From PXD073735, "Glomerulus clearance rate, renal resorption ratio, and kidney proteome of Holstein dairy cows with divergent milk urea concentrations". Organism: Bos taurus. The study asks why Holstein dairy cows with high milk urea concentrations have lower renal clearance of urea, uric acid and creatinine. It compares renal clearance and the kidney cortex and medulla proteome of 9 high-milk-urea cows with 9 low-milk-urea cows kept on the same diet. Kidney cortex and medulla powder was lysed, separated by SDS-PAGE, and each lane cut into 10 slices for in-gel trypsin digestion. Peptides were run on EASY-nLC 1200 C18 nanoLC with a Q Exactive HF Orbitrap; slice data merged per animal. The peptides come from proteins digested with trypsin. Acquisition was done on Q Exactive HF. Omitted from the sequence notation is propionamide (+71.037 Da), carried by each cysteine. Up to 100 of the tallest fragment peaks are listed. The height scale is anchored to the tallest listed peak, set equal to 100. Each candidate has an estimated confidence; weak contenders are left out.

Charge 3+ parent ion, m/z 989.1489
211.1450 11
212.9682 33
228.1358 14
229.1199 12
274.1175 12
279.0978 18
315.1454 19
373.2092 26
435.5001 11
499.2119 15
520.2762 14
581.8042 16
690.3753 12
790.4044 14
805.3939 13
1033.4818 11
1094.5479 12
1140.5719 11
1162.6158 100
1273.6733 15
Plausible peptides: {"YDVPSNAELWQVSWQPFLDGIFPEK": "90%"}
Calculated mass: 2964.4334 Da
Matched intensity: 70%
Backbone bonds with an ion: 6 of 24
Species: Bos taurus
Precursor neutral mass: 2964.425 Da
Order not shown by the fragments: Y1-D2, V3-Q15, P16-L18, G20-I21, P23-K25
Fragment ions: 373.2092 is y3, 520.2762 is y4, 690.3753 is y6, 805.3939 is y7, 1162.6158 is y10, 581.8042 is y10++, 279.0978 is b2, 228.1358 is QV internal, 229.1199 is LD internal, 274.1175 is SW internal, 315.1454 is WQ internal, 499.2119 is PSNAE internal